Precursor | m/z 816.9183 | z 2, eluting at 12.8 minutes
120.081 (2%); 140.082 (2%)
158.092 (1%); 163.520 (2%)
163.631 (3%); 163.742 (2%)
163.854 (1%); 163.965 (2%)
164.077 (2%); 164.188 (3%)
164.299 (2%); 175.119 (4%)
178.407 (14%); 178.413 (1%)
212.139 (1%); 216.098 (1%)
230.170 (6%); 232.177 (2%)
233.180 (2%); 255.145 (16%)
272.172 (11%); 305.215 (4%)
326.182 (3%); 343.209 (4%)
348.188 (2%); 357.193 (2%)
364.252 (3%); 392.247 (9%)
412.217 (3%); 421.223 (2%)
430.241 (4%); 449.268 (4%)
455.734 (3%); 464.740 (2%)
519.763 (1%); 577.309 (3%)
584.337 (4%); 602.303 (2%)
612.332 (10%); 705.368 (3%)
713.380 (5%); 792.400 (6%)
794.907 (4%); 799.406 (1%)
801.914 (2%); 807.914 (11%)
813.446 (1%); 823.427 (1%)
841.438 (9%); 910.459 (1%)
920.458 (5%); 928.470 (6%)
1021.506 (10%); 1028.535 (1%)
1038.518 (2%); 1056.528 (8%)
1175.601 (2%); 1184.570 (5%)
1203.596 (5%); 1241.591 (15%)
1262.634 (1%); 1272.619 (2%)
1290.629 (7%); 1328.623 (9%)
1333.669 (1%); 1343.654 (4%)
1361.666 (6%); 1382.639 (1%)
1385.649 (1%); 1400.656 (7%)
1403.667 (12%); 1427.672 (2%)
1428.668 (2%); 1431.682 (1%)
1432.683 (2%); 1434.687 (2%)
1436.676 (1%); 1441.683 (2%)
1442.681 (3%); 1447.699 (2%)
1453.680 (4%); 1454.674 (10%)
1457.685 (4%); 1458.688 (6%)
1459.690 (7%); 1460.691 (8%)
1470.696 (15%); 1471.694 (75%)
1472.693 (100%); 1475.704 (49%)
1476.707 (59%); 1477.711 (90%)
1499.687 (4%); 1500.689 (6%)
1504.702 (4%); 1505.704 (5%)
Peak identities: 175.119 (y1); 272.172 (y2); 343.209 (y3); 430.241 (y4); 577.309 (y5); 705.368 (y6); 792.400 (y7); 920.458 (y8); 1021.506 (y9); 1184.570 (y10); 1241.591 (y11); 392.247 (b1); 449.268 (b2); 612.332 (b3); 713.380 (b4); 841.438 (b5); 928.470 (b6); 1056.528 (b7); 1203.596 (b8); 1290.629 (b9); 1361.666 (b10); 158.092 (y1-NH3); 255.145 (y2-NH3); 326.182 (y3-NH3); 823.427 (b5-H2O); 910.459 (b6-H2O); 1038.518 (b7-H2O); 1272.619 (b9-H2O); 1343.654 (b10-H2O); 1441.683 (b11-NH3); 364.252 (a1); 584.337 (a3); 813.446 (a5); 1028.535 (a7); 1175.601 (a8); 1262.634 (a9); 1333.669 (a10); 807.914 (precursor-H2O^2+); 120.081 (immonium F); 305.215 (cleaved tag); 1442.681 (b11-NH3 iso1)
Candidate sequences:
  (+304.21)-SGYTQSQFSAPR 0.99
PTMs: a TMTpro tag on the N-terminus | Chemical formula: C65[13C]7H110N18[15N]2O23 | Calculated mass: 1631.8228 Da | Explained intensity: 27% | Protein's organism: Homo sapiens

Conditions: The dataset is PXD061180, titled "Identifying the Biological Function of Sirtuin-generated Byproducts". The sample comes from Homo sapiens. The study asks whether O-acetyl-ADP-ribose, a byproduct of sirtuin deacetylation, and related metabolites bind proteins. HCT116 cell lysates were treated with water or each metabolite, heated over a temperature gradient, and the soluble proteome was quantified in one TMTpro multiplex using a proteome integral solubility (PISA) assay. The runs are basic reversed-phase fractions of that single multiplex. Experimental condition: strain: HCT116; material: cell lysate; extract: soluble fraction after 48-58 °C heat gradient; multiplexed treatments: water control, O-acetyl-ADP-ribose, ADP-ribose, nicotinamide, NAD, AMP (1 mM each). The peptides come from proteins digested with trypsin. Fragmentation: HCD; instrument: Orbitrap Fusion Lumos.